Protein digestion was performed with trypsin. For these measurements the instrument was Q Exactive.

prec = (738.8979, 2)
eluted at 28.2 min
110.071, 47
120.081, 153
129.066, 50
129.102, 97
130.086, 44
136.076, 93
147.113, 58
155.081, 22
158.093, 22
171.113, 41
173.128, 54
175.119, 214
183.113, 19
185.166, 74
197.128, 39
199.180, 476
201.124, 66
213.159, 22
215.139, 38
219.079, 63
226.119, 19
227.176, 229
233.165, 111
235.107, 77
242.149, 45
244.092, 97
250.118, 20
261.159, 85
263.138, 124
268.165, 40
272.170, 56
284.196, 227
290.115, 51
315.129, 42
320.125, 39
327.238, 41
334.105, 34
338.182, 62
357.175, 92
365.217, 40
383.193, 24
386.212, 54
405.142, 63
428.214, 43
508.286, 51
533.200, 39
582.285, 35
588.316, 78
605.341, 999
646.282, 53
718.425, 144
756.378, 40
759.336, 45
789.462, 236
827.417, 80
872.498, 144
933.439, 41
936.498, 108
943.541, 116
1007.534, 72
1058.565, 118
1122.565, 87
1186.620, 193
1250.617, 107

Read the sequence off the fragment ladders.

At charge 2+, a precursor m/z of 738.8979 gives a neutral mass of 1475.781 Da.

y ladder, read from the C-terminal end, beginning with water plus a proton (19.018):
y1 175.119: +156.101 = R
y2 338.182: +163.063 = Y
y4 508.286: +170.104 = a gap (could be A + V, or G + L/I, in either order)
y5 605.341: +97.055 = P
y6 718.425: +113.084 = L/I
y7 789.462: +71.037 = A
y8 936.498: +147.036 = M(+15.99)
y9 1007.534: +71.036 = A
y10 1122.565: +115.031 = D
y ion 1250.617: +128.052 = a gap (could be Q, or A + G, in either order)
MH+ - last y ion: 226.17 = tentatively L/I + L/I

b ions read from the N-terminal end; the starting point is a proton (1.007):
b2 227.176: +226.169 = tentatively L/I + L/I
b3 284.196: +57.020 = G

Given the precursor mass, the b ion at 284.196 and the y ion at 1122.565 break bonds that are 71.03 apart: A

That gives <226.169>GADAM(+15.99)ALP<170.104>YR; these steps do not settle the rest. L stands for leucine or isoleucine, which have the same mass.

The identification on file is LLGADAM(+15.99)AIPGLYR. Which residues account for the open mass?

LL accounts for the 226.169 gap (calc. 226.168).
GL accounts for the 170.104 gap (calc. 170.106).
Its calculated mass is 1475.781 Da, and the precursor gives 1475.781.

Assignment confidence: confident
Ions assigned:
y1	175.12
y2	338.18
y4	508.29
y5	605.34
y6	718.43
y7	789.46
y8	936.50
y9	1007.53
y10	1122.57
y12	1250.62
b2	227.18
b3	284.20
y1-NH3	158.09
y5-NH3	588.32
y8-CH4SO	872.50
y9-CH4SO	943.54
y10-CH4SO	1058.57
y12-CH4SO	1186.62
a2	199.18
internal-GA	129.07
internal-PG	155.08
internal-LG	171.11
internal-AM(+15.99)	219.08
internal-LGA	242.15
internal-GAD	244.09
internal-IPG	268.17
internal-AM(+15.99)A	290.12
internal-GADA	315.13
internal-DAM(+15.99)	334.11
internal-LGAD	357.18
internal-ADAM(+15.99)	405.14
Imm-Y	136.08